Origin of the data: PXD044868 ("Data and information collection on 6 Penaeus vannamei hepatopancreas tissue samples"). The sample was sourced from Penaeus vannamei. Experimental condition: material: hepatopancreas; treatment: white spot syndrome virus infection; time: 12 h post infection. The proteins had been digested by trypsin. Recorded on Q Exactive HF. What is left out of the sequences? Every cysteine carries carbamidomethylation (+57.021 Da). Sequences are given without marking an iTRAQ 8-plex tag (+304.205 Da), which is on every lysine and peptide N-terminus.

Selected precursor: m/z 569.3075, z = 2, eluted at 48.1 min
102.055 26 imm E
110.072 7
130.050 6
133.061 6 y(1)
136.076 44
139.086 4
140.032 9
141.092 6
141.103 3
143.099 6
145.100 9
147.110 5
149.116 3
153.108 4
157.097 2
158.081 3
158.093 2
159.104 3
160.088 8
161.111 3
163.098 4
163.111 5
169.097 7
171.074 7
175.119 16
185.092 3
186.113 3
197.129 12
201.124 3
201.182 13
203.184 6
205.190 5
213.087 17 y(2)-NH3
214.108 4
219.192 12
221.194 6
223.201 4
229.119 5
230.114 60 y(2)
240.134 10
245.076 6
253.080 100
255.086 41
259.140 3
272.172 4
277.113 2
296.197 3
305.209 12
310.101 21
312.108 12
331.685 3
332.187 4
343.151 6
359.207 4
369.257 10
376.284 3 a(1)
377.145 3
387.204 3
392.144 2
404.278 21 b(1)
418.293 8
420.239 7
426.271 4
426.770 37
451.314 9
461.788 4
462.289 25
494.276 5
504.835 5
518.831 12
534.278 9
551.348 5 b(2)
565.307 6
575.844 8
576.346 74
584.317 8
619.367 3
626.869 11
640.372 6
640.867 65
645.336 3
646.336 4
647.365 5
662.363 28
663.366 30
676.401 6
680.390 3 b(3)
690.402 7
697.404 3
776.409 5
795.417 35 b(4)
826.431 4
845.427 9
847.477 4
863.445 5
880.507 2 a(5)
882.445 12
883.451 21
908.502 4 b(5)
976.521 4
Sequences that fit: {"VFEDLPN": "50%"}
Precursor neutral mass: 1136.600 Da